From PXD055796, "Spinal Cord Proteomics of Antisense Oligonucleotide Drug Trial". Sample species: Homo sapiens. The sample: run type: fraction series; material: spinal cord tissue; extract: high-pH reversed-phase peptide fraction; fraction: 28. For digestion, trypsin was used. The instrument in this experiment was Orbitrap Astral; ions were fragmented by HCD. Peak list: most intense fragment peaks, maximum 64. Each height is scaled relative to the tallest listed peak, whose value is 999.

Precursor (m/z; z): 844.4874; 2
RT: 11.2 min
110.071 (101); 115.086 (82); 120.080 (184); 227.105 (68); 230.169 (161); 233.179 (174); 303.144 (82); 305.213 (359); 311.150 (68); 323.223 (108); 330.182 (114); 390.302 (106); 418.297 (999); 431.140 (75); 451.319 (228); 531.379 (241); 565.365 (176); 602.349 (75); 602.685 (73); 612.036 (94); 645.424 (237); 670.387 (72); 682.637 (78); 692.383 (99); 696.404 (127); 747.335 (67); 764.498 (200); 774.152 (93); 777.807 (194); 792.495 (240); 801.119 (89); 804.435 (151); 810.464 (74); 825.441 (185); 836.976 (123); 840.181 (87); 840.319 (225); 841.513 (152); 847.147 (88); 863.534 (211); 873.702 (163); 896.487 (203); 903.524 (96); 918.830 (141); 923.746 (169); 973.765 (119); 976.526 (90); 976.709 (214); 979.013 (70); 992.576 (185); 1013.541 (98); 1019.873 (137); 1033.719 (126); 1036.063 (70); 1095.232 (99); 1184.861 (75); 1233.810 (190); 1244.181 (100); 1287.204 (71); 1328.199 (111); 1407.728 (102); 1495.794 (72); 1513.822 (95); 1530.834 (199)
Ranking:
  (+304.21)-LLNFAEMNK(+304.21) | 0.99
Mods: a TMTpro tag on the N-terminus and a TMTpro tag on K9 | Theoretical neutral mass: 1686.9624 Da | Matched intensity: 41% | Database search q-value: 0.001 | From protein: Vacuolar protein sorting-associated protein 35 (VPS35, Q96QK1) | Taxon: Homo sapiens | Termini: one end was not made by the enzyme
Marked peaks:
110.071 (101) unassigned; 115.086 (82) unassigned; 120.080 (184) immonium F; 227.105 (68) unassigned; 230.169 (161) unassigned; 233.179 (174) unassigned; 303.144 (82) unassigned; 305.213 (359) cleaved tag; 311.150 (68) unassigned; 323.223 (108) unassigned; 330.182 (114) unassigned; 390.302 (106) a1; 418.297 (999) b1; 431.140 (75) unassigned; 451.319 (228) y1; 531.379 (241) b2; 565.365 (176) y2; 602.349 (75) unassigned; 602.685 (73) unassigned; 612.036 (94) unassigned; 645.424 (237) b3; 670.387 (72) unassigned; 682.637 (78) unassigned; 692.383 (99) unassigned; 696.404 (127) y3; 747.335 (67) unassigned; 764.498 (200) a4; 774.152 (93) unassigned; 777.807 (194) unassigned; 792.495 (240) b4; 801.119 (89) unassigned; 804.435 (151) unassigned; 810.464 (74) unassigned; 825.441 (185) y4; 836.976 (123) unassigned; 840.181 (87) unassigned; 840.319 (225) unassigned; 841.513 (152) unassigned; 847.147 (88) unassigned; 863.534 (211) b5; 873.702 (163) unassigned; 896.487 (203) y5; 903.524 (96) unassigned; 918.830 (141) unassigned; 923.746 (169) unassigned; 973.765 (119) unassigned; 976.526 (90) unassigned; 976.709 (214) unassigned; 979.013 (70) unassigned; 992.576 (185) b6; 1013.541 (98) unassigned; 1019.873 (137) unassigned; 1033.719 (126) unassigned; 1036.063 (70) unassigned; 1095.232 (99) unassigned; 1184.861 (75) unassigned; 1233.810 (190) unassigned; 1244.181 (100) unassigned; 1287.204 (71) unassigned; 1328.199 (111) unassigned; 1407.728 (102) unassigned; 1495.794 (72) unassigned; 1513.822 (95) unassigned; 1530.834 (199) unassigned